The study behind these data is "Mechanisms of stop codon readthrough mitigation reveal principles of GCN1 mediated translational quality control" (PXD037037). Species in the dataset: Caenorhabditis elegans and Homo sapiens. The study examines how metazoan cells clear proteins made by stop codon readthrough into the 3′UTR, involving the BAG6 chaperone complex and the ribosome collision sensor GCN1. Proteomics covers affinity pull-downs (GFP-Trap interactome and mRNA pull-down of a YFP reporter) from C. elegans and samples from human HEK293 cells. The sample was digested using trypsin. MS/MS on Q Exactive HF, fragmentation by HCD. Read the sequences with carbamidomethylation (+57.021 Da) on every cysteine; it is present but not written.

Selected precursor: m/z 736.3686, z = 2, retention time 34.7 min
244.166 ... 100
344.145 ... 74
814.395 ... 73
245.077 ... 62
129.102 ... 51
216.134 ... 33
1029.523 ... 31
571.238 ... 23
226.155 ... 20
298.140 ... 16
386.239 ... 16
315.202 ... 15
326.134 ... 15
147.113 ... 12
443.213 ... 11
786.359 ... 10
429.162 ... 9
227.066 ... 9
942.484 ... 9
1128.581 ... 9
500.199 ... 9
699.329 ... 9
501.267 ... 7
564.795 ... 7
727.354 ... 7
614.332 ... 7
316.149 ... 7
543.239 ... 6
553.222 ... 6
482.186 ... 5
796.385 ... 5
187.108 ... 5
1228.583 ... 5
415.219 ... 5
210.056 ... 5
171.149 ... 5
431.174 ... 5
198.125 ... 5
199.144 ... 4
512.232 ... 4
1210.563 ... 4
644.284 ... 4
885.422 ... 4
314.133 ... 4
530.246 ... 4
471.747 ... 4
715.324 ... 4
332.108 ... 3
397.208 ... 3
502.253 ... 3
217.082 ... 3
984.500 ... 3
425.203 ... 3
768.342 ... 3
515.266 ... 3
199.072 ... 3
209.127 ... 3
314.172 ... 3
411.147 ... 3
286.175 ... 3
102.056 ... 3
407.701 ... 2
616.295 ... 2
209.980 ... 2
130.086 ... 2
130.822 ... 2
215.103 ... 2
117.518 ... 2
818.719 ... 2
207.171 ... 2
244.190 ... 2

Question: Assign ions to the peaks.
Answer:
147.113,y(1)
244.166,y(2)
315.202,y(3)
386.239,y(4)
501.267,y(5)
616.295,y(6)
814.395,y(8)
407.701,y(8)^2
942.484,y(9)
471.747,y(9)^2
1029.523,y(10)
515.266,y(10)^2
1128.581,y(11)
564.795,y(11)^2
614.332,y(12)^2
245.077,b(2)
344.145,b(3)
443.213,b(4)
530.246,b(5)
129.102,y(1)-18
130.086,y(1)-17
226.155,y(2)-18
699.329,y(7)-18
796.385,y(8)-18
227.066,b(2)-18
326.134,b(3)-18
425.203,b(4)-18
512.232,b(5)-18
1210.563,b(12)-18
102.056,a(1)
217.082,a(2)
316.149,a(3)
415.219,a(4)
502.253,a(5)
171.149,int(VV-28)
187.108,int(VS)
198.125,int(SK-18)
199.144,int(VV)
215.103,int(DV)
216.134,int(SK)
286.175,int(VVS)
314.133,int(PTD)
314.172,int(DVV)
332.108,int(TDD)
429.162,int(PTDD)
500.199,int(PTDDA)
571.238,int(PTDDAA)

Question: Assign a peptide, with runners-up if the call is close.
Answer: EDVVSKPTDDAAPK
P(correct): 0.99

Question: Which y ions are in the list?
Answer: y1, y2, y3, y4, y5, y6, y8, y9, y10, y11 and y12.